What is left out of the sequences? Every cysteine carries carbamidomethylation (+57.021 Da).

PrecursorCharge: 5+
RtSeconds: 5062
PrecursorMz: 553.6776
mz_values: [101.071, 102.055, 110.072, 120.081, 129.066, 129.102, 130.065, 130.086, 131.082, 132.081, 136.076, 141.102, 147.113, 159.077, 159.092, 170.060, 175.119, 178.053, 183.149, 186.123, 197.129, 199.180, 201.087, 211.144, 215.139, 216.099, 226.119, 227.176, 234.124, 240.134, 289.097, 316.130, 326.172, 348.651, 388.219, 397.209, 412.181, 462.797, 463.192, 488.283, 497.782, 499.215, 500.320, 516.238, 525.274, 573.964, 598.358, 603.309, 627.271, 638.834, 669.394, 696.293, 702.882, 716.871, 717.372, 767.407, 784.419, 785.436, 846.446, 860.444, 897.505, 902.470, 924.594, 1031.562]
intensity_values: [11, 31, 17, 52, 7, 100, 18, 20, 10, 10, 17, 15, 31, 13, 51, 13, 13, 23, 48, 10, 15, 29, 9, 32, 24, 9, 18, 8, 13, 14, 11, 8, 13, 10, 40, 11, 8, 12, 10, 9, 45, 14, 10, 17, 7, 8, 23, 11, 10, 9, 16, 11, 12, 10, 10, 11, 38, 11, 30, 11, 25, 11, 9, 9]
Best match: EGDKSQSAEIWEKLNFGNKDQNVK
Certainty: 0.90
Chemical formula: C119H186N34O42; Source protein: Arginine/serine-rich coiled-coil protein 2 (RSRC2, Q7L4I2)
Fragment matches: 101.071 = imm Q, 102.055 = a1, 120.081 = imm F, 129.102 = y1-18, 130.086 = y1-17, 147.113 = y1, 159.077 = a2, 159.092 = imm W, 412.181 = b4-18, 488.283 = y4, 499.215 = b5-18, 525.274 = y9^2+, 573.964 = y14^3+, 603.309 = y5, 627.271 = b6-18, 638.834 = y11^2+, 702.882 = y12^2+, 767.407 = y13^2+, 860.444 = y14^2+, 902.470 = y8

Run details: Taxonomy: Homo sapiens. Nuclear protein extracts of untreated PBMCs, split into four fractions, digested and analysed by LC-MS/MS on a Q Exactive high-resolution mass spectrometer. Experimental condition: material: peripheral blood mononuclear cells; treatment: untreated control; extract: nuclear proteins; method: Q Exactive LC-MS/MS. Proteins were proteolysed with trypsin. Fragmentation was carried out by HCD.